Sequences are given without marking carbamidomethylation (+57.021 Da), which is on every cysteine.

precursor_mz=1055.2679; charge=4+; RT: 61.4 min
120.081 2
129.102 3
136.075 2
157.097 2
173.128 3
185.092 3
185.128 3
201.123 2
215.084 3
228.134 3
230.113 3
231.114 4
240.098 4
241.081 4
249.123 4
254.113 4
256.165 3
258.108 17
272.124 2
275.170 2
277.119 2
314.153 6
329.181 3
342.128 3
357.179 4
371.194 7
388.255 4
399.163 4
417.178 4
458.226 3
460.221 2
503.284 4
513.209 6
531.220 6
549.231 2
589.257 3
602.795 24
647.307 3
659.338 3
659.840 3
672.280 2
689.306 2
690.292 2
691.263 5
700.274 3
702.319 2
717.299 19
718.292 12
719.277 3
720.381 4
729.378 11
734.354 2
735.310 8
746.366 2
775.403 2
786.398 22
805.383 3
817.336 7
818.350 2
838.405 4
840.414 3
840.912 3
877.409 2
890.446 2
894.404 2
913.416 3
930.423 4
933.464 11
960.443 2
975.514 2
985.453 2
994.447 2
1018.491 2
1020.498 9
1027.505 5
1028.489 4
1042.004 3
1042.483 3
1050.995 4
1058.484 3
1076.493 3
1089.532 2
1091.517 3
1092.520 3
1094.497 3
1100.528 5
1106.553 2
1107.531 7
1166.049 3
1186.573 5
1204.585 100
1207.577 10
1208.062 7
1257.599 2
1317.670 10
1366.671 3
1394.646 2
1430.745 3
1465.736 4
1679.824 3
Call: EFGTNWPVYMTKPDGTYIVMTVQELLPSSFGPEDLQK (99%)
Modifications: none | Molecular formula: C193H289N43O59S2 | Explained intensity: 76% | Bonds covered: 19 of 36 | Protein: Cytidine deaminase (CDA, P32320) | Position in protein: 108-144 | Organism: Homo sapiens | Neutral mass: 4217.042 Da
Fragment assignments:
120.081 imm F
129.102 y1-H2O
136.075 imm Y
157.097 PS-CO internal
173.128 TV-CO internal
185.092 PS internal
201.123 TV internal
228.134 VQ internal
230.113 QE-CO internal
231.114 VM internal
240.098 QE-H2O internal
249.123 a2
254.113 PSS-H2O internal
258.108 QE internal
272.124 PSS internal
275.170 y2
277.119 b2
329.181 TVQ internal
342.128 PED internal
357.179 VQE internal
371.194 QEL internal
388.255 y3
417.178 b4-H2O
458.226 TVQE internal
460.221 MTVQ internal
503.284 y4
531.220 b5-H2O
549.231 b5
602.795 y11++
647.307 PDGTYI internal
659.338 y12++
659.840 y12++ isotope
717.299 b6-H2O
718.292 b6-NH3
729.378 y6
735.310 b6
786.398 y7
913.416 b8-H2O
933.464 y8
985.453 b17-H2O++
994.447 b17++
1020.498 y9
1042.483 b18-NH3++
1050.995 b18++
1076.493 b9-H2O
1089.532 y10-H2O
1091.517 b19-H2O++
1094.497 b9
1100.528 b19++
1107.531 y10
1166.049 b20++
1186.573 y11-H2O
1204.585 y11
1207.577 b21-H2O++
1208.062 b21-NH3++
1257.599 b22-NH3++
1317.670 y12
1394.646 b24++
1430.745 y13

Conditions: The analysed material came from Homo sapiens. The peptides come from proteins digested with trypsin. The spectra were recorded with HCD fragmentation.